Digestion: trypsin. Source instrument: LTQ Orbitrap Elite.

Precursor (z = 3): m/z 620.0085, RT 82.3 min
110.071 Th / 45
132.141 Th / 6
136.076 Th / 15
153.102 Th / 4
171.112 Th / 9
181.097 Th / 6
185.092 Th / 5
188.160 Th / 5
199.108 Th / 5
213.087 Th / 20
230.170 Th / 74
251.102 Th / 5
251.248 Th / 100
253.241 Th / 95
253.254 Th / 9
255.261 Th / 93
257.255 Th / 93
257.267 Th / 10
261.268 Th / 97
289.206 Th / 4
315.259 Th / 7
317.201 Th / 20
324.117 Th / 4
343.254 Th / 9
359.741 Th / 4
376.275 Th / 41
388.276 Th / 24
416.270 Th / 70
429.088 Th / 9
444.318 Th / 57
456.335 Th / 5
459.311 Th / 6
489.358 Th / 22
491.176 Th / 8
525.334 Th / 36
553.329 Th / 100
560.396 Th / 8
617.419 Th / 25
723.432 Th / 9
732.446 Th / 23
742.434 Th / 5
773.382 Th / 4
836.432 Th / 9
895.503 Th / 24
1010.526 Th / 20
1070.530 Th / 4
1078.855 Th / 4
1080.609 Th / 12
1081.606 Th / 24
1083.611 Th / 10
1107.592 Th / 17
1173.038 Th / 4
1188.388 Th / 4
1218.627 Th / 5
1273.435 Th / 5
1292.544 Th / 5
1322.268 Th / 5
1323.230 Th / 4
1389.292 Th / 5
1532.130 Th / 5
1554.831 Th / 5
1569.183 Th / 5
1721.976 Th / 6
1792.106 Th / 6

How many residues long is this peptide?
Peptide length = 13 residues.

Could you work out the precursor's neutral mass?
It comes to 1857.004 Da, via (m/z − 1.00728) × 3.

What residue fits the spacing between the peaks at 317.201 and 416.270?
The observed gap, 99.069, agrees with the residue mass of valine (V), 99.068.

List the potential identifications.
(tmt)-SVHPTPDYDGAIK(tmt), probability 0.99

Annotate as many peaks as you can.
y1 = 376.275 | y2 = 489.358 | y3 = 560.396 | y4 = 617.419 | y5 = 732.446 | y6 = 895.503 | y7 = 1010.526 | y8 = 1107.592 | b1 = 317.201 | b2 = 416.270 | b3 = 553.329 | a1 = 289.206 | a2 = 388.276 | a3 = 525.334 | int PDYD = 491.176 | imm H = 110.071 | imm Y = 136.076 | cleaved tag = 230.170